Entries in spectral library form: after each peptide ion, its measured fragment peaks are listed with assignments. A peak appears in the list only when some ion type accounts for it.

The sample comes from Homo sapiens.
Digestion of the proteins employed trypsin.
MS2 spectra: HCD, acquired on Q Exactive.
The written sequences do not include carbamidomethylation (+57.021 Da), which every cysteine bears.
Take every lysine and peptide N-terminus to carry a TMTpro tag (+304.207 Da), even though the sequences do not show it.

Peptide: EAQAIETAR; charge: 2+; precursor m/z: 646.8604
101.071 12 immonium Q
102.055 13 immonium E
112.087 16 immonium R-NH3
158.092 23 y1-NH3
175.119 100 y1
229.129 11 y2-NH3
246.156 16 y2
271.140 14 AQA internal
305.214 69 tag ion
330.177 8 y3-NH3
347.204 45 y3
406.263 7 a1
434.258 29 b1
476.248 9 y4
505.294 14 b2
633.353 34 b3
660.368 13 y6
704.390 56 b4
817.474 13 b5
859.464 50 y8
946.518 14 b6
How sure: very strong, 99%

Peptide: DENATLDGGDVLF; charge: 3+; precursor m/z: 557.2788
102.055 6 immonium E
120.081 100 immonium F
145.061 3 DG-CO internal
166.086 31 y1
173.055 6 DG internal
187.144 6 TL-CO internal
201.123 3 LD-CO internal
215.139 3 TL internal
229.118 6 LD internal
230.077 14 DGG internal
279.170 3 y2
305.214 11 tag ion
345.104 17 DGGD internal
420.241 20 b1
521.290 4 a2
549.284 16 b2
635.331 5 a3
663.326 34 b3
706.367 5 a4
734.363 21 b4
817.401 16 b5-H2O
835.411 10 b5
How sure: very strong, 99%

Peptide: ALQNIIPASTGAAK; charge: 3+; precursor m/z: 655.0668
101.071 9 immonium Q
141.102 15 PA-CO internal
159.076 3 AS internal
169.097 18 PA internal
200.140 4 NI-CO internal
228.134 3 NI internal
238.119 7 PAS-H2O internal
243.109 4 QN internal
256.129 10 PAS internal
305.214 10 tag ion
348.257 5 a1
376.252 32 b1
451.320 41 y1
461.341 3 a2
485.237 2 PASTGA internal
489.336 39 b2
503.796 3 y8++
522.357 33 y2
589.401 2 a3
593.394 11 y3
617.394 41 b3
650.416 22 y4
703.442 9 a4
731.437 100 b4
751.464 9 y5
816.527 11 a5
838.495 11 y6
844.521 38 b5
909.533 4 y7
957.606 13 b6
1006.586 20 y8
How sure: very strong, 99%